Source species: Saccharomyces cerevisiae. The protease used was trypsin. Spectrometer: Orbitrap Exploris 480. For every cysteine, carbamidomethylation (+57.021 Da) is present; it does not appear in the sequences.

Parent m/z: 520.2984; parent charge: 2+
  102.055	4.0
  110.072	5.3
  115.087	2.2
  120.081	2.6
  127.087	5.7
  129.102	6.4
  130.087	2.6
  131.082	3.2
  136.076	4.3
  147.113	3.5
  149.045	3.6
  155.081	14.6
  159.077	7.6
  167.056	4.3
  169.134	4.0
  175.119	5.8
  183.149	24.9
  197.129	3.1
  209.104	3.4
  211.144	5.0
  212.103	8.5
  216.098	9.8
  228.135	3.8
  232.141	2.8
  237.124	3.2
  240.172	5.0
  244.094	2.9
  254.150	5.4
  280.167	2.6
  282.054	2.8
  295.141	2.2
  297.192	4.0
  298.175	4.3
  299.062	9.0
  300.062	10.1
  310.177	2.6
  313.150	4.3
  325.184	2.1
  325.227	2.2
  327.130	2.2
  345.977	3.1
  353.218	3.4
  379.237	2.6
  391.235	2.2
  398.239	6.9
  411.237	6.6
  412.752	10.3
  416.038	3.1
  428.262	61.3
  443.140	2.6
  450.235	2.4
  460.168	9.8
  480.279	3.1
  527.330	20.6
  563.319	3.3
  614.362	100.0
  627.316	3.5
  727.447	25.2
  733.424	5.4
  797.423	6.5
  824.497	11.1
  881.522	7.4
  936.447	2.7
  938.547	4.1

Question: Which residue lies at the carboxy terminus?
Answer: The residue is arginine (R).

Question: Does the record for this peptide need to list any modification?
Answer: None to report.

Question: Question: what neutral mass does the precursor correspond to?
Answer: With 1.00728 as the proton mass, (m/z − 1.00728) × 2 = 1038.582 Da.

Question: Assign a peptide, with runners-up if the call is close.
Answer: TGGPISVPVGR (confidence 99%)

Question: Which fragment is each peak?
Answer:
* 127.087 = internal GP-CO
* 131.082 = a2
* 155.081 = internal GP
* 159.077 = b2
* 169.134 = internal VP-CO
* 175.119 = y1
* 183.149 = internal PI-CO
* 197.129 = internal VP
* 211.144 = internal PI
* 212.103 = internal GGP
* 216.098 = b3
* 232.141 = y2
* 254.150 = internal PVG
* 280.167 = internal PIS-H2O
* 295.141 = b4-H2O
* 298.175 = internal PIS
* 313.150 = b4
* 325.184 = internal GGPI
* 353.218 = internal VPVG
* 411.237 = y4-NH3
* 412.752 = y8 2+
* 428.262 = y4
* 527.330 = y5
* 614.362 = y6
* 727.447 = y7
* 824.497 = y8
* 881.522 = y9
* 938.547 = y10

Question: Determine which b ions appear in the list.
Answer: b2, b3 and b4.

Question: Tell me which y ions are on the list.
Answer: y1, y2, y4, y5, y6, y7, y8, y9 and y10.

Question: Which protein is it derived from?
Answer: ATP synthase subunit beta, mitochondrial (ATP2, P00830), residues 112 to 122.